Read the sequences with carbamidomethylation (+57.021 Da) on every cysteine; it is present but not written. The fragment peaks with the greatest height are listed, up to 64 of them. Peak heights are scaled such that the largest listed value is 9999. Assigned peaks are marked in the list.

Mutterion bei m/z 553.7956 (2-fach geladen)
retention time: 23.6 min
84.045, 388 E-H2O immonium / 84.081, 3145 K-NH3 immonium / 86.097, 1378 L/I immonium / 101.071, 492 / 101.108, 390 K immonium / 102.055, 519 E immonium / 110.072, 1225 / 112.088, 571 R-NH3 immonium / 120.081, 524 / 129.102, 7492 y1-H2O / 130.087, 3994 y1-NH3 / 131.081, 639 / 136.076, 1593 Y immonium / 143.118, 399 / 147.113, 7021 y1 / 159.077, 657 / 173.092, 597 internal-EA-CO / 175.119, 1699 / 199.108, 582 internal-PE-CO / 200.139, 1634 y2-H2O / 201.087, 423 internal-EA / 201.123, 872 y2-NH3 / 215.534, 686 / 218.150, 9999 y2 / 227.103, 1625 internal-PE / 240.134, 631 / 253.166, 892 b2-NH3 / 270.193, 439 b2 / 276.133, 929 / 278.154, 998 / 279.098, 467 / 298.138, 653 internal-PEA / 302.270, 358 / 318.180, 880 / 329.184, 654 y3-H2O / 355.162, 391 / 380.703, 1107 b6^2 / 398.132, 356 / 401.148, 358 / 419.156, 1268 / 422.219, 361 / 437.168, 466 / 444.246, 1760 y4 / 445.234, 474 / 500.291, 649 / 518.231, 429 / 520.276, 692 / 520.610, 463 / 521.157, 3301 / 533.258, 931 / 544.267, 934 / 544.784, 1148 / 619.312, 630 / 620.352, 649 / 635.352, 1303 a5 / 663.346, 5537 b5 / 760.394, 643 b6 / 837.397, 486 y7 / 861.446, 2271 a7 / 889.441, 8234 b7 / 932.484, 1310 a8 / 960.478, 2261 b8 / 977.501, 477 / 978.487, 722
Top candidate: LRETYPEAK
How sure: 0.99
Modifications: none
Molecular formula: C49H79N13O16
Theoretical neutral mass: 1105.5768 Da
Precursor error: -0.1 ppm
Share of listed intensity explained: 73%
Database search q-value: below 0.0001
Protein match: High mobility group protein (HMG, D8LKV0)
Species: Ectocarpus siliculosus
Observed mass: 1105.577 Da

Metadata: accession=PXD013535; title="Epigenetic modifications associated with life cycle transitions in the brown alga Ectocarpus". The origin of the sample is Ectocarpus siliculosus. The sample: strain: Ec32; material: histones from isolated nuclei; extract: acid-extracted histones, SDS-PAGE gel band, protease digest. Peptides were generated by digestion with trypsin. The fragmentation method was HCD, and the measurements were made on Q Exactive HF-X.